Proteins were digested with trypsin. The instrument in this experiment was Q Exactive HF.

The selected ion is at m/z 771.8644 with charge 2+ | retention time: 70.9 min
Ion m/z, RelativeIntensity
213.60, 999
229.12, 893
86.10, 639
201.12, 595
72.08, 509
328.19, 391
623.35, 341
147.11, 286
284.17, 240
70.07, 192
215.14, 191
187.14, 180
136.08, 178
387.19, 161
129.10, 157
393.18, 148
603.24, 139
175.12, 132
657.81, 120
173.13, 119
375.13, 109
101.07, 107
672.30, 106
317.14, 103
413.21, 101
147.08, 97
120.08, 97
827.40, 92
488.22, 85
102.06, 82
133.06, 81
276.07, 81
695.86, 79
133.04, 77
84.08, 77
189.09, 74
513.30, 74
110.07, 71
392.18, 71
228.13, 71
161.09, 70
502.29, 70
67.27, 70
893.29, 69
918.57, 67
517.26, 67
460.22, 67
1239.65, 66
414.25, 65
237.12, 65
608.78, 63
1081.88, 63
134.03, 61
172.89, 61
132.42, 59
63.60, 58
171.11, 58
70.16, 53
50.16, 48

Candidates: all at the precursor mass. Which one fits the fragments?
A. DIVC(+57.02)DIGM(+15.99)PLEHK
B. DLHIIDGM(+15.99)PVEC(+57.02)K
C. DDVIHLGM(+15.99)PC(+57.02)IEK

A; DIVC(+57.02)DIGM(+15.99)PLEHK. Number of matched b and y ions: 10 for A, 3 for B and 1 for C.

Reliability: 90%
Peaks accounted for:
147.11  y1
284.17  y2
413.21  y3
623.35  y5
827.40  y7
657.81  y11++
229.12  b2
328.19  b3
488.22  b4
603.24  b5
129.10  y1-H2O
201.12  a2
460.22  a4
171.11  IG internal
276.07  C(+57.02)D internal
375.13  VC(+57.02)D internal
70.07  P immonium
72.08  V immonium
84.08  K-NH3 immonium
86.10  L/I immonium
102.06  E immonium
110.07  H immonium
133.04  C(cam) immonium